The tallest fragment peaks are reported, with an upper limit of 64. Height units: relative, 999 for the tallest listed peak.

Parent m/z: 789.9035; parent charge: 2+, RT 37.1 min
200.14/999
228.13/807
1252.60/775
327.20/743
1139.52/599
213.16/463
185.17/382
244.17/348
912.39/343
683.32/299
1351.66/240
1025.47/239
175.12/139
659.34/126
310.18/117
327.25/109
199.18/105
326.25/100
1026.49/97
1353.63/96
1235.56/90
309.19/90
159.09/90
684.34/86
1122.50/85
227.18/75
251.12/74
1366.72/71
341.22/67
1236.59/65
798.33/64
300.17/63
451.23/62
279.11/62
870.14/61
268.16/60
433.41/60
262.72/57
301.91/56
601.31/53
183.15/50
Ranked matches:
- NLVLNINDMTFER: almost certain
Precursor error: +3.3 ppm | Matched intensity: 78% | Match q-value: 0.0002 | Neutral mass: 1577.792 Da | Peptide ends: one end was not made by the enzyme | Residues the ladder does not order: N1-L2, N7-D8, M9-T10, F11-E12
Interpreted peaks:
* 175.12 = y1+
* 451.23 = y3+
* 683.32 = y5+
* 912.39 = y7+
* 1025.47 = y8+
* 1139.52 = y9+
* 1252.60 = y10+
* 1351.66 = y11+
* 228.13 = b2+
* 327.20 = b3+
* 1122.50 = y9-NH3+
* 1235.56 = y10-NH3+
* 309.19 = b3-H2O+
* 310.18 = b3-NH3+
* 200.14 = a2+
* 185.17 = int. LV-CO
* 213.16 = int. LV
* 326.25 = int. LVL
* 341.22 = int. LNI

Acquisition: Experimental condition: organism: Plasmodium falciparum; strain: NF54; extract: streptavidin pull-down of biotinylated proteins; method: nanoLC-MS/MS Orbitrap Exploris 480 DDA positive mode. Cleaved with trypsin. Ions fragmented via HCD.